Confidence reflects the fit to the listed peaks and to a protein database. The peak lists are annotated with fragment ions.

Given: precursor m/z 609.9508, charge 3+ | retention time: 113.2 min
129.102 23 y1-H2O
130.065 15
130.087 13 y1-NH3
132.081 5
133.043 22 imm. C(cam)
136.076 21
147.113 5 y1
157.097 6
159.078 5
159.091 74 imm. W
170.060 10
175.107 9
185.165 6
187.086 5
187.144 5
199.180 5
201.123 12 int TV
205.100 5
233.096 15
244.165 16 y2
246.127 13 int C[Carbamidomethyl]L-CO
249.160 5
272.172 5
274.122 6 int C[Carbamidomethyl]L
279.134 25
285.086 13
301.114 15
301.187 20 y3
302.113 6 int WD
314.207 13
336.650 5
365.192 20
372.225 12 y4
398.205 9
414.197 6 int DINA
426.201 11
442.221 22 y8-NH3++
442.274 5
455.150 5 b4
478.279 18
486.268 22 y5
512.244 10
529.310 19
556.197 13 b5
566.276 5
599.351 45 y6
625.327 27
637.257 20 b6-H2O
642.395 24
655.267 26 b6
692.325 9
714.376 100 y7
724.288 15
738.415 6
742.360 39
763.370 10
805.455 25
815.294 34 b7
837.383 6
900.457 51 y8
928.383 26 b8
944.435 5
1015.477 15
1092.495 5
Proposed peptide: SDDHTVC[Carbamidomethyl]LWDINAGPK (firm)
Mods: carbamidomethylation on C7
Formula: C78H118N22O27S
Explained intensity: 55%
Organism: Homo sapiens
Neutral mass: 1826.831 Da
Order not shown by the fragments: S1-H4

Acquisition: In terms of species, the sample is from Homo sapiens. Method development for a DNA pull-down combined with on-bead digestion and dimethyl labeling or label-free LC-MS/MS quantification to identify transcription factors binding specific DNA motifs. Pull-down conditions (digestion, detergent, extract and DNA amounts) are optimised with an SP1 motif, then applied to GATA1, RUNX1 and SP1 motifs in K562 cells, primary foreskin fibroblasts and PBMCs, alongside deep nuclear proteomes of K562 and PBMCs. The sample: material: peripheral blood mononuclear cell nuclear extract; treatment: none (nuclear proteome); extract: nuclear extract, FASP digest; method: label-free, SAX fractionation; fraction: SAX pH 4. Peptides were fragmented with HCD.